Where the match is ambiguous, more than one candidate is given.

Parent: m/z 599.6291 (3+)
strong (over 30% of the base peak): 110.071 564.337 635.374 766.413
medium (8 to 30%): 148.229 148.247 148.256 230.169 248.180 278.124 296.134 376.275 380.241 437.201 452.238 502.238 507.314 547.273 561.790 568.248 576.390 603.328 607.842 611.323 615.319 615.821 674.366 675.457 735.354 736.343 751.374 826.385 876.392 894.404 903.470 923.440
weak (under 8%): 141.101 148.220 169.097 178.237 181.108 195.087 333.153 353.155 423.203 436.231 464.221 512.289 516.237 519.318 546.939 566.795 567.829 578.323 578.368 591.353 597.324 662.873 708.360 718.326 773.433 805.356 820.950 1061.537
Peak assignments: 376.28 -> y1, 507.31 -> y2, 564.34 -> y3, 635.37 -> y4, 766.41 -> y5, 903.47 -> y6, 452.24 -> y6++, 1061.54 -> y8, 566.80 -> y9++, 615.32 -> y10++, 751.37 -> y13++, 546.94 -> y14+++, 296.13 -> b3, 353.16 -> b4, 568.25 -> b6, 333.15 -> b7++, 894.40 -> b10, 516.24 -> b11++, 278.12 -> b3-H2O, 718.33 -> b8-H2O, 805.36 -> b9-H2O, 876.39 -> b10-H2O, 141.10 -> internal PA-CO, 169.10 -> internal PA, 195.09 -> internal HG, 464.22 -> internal PASAH, 110.07 -> imm H, 230.17 -> tag ion, 547.27 -> y14+++ isotope
ID: SAHGTNPASAHMAGMK[+229.1629], 99%
PTMs: a TMT 6/10/11-plex tag on K16
Molecular formula: C71[13C]4H122N23[15N]O23S2
Calculated mass: 1795.8661 Da
Intensity explained: 62%
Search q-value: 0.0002
Protein: Glycine cleavage system P protein (GLDC, A0ABI7X759)
Protein positions: 648-663
Species: Felis catus

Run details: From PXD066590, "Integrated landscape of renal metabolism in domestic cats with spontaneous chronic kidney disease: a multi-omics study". Source species: Felis catus. Sample conditions: material: kidney cortex. Enzymatic digestion was performed using trypsin. Spectrometer: Orbitrap Fusion Lumos.